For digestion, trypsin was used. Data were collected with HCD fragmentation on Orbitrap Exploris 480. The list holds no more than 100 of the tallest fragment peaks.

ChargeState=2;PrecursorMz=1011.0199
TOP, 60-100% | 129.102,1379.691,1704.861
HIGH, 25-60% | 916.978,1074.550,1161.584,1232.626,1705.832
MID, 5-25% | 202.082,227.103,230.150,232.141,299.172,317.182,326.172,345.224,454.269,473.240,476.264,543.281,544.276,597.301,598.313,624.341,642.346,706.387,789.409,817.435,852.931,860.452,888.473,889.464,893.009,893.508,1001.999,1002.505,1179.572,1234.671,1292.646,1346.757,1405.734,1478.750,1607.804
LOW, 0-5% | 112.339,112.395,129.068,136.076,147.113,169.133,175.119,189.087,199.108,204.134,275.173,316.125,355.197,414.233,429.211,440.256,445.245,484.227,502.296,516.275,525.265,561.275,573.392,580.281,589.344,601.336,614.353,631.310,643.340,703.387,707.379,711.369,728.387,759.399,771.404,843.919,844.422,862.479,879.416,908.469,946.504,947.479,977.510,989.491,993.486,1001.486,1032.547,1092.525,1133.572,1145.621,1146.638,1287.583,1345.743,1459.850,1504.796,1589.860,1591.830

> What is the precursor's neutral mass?
2020.025 Da; that is (m/z − 1.00728) times 2.

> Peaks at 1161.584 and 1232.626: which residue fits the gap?
With a residue mass of 71.037, alanine (A) matches the gap of 71.042.

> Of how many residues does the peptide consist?
Its length is 18 residues.

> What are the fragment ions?
175.12	y1+
189.09	b2+
199.11	int(PE-CO)
227.10	int(PE)
230.15	int(TK)
232.14	y2+
299.17	b3-H2O+
317.18	b3+
326.17	int(PEV)
345.22	y3+
355.20	int(KPE)
414.23	b4+
454.27	int(KPEV)
473.24	int(PEVF)
476.26	y4+
525.27	b5-H2O+
543.28	b5+
544.28	int(PEVFA)
589.34	y5+
614.35	a6+
624.34	b6-H2O+
631.31	int(PEVFAS)
642.35	b6+
703.39	y6+
771.40	b7-H2O+
789.41	b7+
817.44	y7+
843.92	y15-H2O++
844.42	y15-NH3++
852.93	y15++
860.45	b8+
888.47	y8+
908.47	y16-NH3++
916.98	y16++
947.48	b9+
1002.51	parent-NH3++
1074.55	y9+
1133.57	b10+
1161.58	y10+
1232.63	y11+
1379.69	y12+
1478.75	y13+
1607.80	y14+
1704.86	y15+

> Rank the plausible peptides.
STKPEVFASWANNIMLGR
ID confidence: 99%